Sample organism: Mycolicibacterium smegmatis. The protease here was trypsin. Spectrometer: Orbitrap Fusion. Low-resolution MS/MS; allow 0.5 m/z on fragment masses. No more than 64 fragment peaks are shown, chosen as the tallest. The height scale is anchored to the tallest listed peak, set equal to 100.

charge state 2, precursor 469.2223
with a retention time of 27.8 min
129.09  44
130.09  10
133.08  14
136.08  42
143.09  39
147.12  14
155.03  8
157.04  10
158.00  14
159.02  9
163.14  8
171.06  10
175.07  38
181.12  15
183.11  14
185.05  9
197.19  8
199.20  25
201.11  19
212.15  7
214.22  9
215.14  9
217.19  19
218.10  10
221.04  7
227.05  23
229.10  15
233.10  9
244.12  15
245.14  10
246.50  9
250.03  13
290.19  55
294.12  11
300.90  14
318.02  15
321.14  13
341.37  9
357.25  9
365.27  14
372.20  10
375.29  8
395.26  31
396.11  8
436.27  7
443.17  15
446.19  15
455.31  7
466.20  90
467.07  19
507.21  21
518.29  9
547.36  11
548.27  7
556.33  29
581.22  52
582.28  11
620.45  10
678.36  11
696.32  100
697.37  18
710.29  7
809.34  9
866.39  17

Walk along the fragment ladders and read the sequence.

The precursor has m/z 469.2223 and charge 2+, which gives a neutral mass of 936.430 Da.

y ladder (C-terminus first), start = water + proton (19.018):
y1 175.07: +156.05 = R
y3 395.26: +220.19 = tentatively G + Y, order unknown
y4 466.20: +70.94 = A
y5 581.22: +115.02 = D
y6 696.32: +115.10 = D
y7 809.34: +113.02 = L/I
y8 866.39: +57.05 = G
Remainder from the last y ion to MH+: 71.05 = A

The b series goes from the N-terminus, and its starting value is a proton (1.007):
b 129.09: +128.08 = tentatively K/Q, or A + G, order unknown
b 357.25: +228.16 = tentatively D + L/I, or E + V, or M + P, or N + N, order unknown

That gives AGLDDA[220.19]R; these steps do not settle the rest. L = Leu or Ile.

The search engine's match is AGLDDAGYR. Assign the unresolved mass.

GY accounts for the 220.19 gap (calc. 220.085).
The whole peptide comes to 936.430 Da, against 936.430 measured.

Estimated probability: 99%
Peak identities: 129.09 b2; 136.08 Imm-Y; 175.07 y1; 214.22 a3; 321.14 y2-NH3; 357.25 b4; 395.26 y3; 396.11 y3 isotope; 466.20 y4; 467.07 y4 isotope; 581.22 y5; 696.32 y6; 697.37 y6 isotope; 809.34 y7; 866.39 y8